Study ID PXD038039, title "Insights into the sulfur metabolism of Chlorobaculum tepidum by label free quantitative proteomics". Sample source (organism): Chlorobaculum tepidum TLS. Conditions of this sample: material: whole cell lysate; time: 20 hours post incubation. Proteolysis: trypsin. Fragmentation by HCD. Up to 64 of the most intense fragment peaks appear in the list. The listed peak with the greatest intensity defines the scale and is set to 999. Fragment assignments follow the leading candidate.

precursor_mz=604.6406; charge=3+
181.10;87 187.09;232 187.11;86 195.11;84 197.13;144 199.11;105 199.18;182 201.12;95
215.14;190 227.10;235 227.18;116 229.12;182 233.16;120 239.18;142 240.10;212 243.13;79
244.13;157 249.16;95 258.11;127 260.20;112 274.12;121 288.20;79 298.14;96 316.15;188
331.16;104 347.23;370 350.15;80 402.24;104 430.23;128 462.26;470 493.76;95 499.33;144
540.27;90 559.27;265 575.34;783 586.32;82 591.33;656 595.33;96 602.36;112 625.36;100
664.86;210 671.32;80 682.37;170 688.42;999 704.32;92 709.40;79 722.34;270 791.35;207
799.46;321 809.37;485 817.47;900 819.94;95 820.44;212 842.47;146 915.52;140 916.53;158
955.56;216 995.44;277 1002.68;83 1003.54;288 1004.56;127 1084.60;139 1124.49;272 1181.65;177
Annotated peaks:
  187.11 int(SV)
  199.18 int(II-CO)
  201.12 int(SL)
  215.14 int(EI-CO)
  227.10 b2-NH3
  227.18 int(II)
  229.12 int(VE)
  243.13 int(EI)
  244.13 b2
  260.20 y2
  274.12 int(SW)
  298.14 int(SVE-H2O)
  316.15 int(SVE)
  331.16 b3
  347.23 y3
  430.23 b4
  462.26 y4
  493.76 y8-NH3²⁺
  559.27 b5
  575.34 y5
  688.42 y6
  704.32 b6-H2O
  722.34 b6
  791.35 b7-H2O
  799.46 y7-H2O
  809.37 b7
  817.47 y7
  995.44 b8
  1003.54 y8
  1124.49 b9
ID: KDSVEYSWEIIDSLK 99%
Mods: none
Molecular formula: C82H126N18O28
Mass error: +0.6 ppm
Intensity explained: 62%
Backbone bonds with an ion: 12 of 14
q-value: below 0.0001
Protein match: Glucose-6-phosphate 1-dehydrogenase (zwf, Q8KBB6)
Stretches of unproven order: K1-D2, L14-K15